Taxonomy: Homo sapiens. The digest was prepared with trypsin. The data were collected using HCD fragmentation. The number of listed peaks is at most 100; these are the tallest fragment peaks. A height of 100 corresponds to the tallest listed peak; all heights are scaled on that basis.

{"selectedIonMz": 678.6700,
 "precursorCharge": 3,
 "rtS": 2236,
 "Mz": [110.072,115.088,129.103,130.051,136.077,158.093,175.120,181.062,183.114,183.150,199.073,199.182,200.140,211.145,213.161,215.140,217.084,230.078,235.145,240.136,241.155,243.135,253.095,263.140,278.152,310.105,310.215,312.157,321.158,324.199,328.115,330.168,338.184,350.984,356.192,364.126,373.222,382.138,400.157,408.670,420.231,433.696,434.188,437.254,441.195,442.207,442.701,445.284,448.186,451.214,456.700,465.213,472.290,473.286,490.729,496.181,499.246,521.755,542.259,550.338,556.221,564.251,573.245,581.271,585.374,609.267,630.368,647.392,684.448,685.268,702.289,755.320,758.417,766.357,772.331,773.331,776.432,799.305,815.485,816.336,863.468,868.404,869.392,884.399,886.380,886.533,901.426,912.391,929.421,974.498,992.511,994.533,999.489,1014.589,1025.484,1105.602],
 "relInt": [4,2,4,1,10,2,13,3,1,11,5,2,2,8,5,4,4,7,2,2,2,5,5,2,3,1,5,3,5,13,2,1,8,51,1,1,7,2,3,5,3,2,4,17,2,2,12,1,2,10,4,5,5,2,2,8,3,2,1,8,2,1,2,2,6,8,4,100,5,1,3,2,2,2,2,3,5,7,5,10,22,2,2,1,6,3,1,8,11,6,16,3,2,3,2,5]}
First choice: YR[Deamidated]HDENILESEPIVYR - 80% / YRHDEN[Deamidated]ILESEPIVYR - 15%
Same sequence; the site is what is uncertain.
Neutral mass: 2032.988 Da
Annotation, assuming the first:
- H immonium, 110.07
- Y immonium, 136.08
- y1-NH3, 158.09
- y1, 175.12
- internal PI-CO, 183.15
- internal ES-H2O, 199.07
- internal PI, 211.15
- internal IV, 213.16
- internal LE-CO, 215.14
- internal ES, 217.08
- internal VY-CO, 235.15
- internal LE, 243.14
- internal HD, 253.10
- internal VY, 263.14
- internal PIV, 310.22
- internal LES-H2O, 312.16
- b2, 321.16
- y5²⁺, 324.20
- internal LES, 330.17
- y2, 338.18
- internal HDE-H2O, 364.13
- internal HDE, 382.14
- b6-NH3²⁺, 400.16
- b6²⁺, 408.67
- y3-NH3, 420.23
- y3, 437.25
- b3-NH3, 441.20
- b7-NH3²⁺, 456.70
- b7²⁺, 465.21
- internal HDEN, 496.18
- b8²⁺, 521.76
- y4, 550.34
- b4-NH3, 556.22
- b4, 573.25
- y5-NH3, 630.37
- y5, 647.39
- b5-NH3, 685.27
- b5, 702.29
- y6-H2O, 758.42
- y6, 776.43
- b6-NH3, 799.31
- b6, 816.34
- y7, 863.47
- a7, 901.43
- b7-NH3, 912.39
- b7, 929.42
- y8-H2O, 974.50
- y8, 992.51
- b8-NH3, 1025.48
- y9, 1105.60